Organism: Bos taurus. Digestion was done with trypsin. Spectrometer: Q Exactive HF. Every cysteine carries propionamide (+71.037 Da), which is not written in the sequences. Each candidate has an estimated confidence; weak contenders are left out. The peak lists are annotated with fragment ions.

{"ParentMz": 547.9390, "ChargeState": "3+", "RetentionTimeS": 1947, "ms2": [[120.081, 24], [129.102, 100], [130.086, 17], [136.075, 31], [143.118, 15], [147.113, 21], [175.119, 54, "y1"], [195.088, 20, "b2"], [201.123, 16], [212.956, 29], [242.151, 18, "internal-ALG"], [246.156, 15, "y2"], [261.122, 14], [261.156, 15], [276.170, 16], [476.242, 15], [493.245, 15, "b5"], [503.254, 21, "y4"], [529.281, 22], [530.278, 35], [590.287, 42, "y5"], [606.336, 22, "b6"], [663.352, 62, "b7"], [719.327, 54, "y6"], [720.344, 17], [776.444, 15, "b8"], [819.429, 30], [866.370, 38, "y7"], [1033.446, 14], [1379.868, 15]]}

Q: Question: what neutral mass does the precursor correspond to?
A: 1640.795 Da, which is the difference m/z − 1.00728 multiplied by 3.

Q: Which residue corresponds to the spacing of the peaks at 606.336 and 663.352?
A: A gap of 57.016 fits glycine (G), residue mass 57.021.

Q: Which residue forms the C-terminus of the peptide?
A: Arginine, written R.

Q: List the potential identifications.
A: {"GHQVALGLM[Oxidation]ESEQAR": "very high, 99%"}

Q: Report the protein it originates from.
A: Secernin-2 (SCRN2, A0ABI0NK04), residues 329 to 343.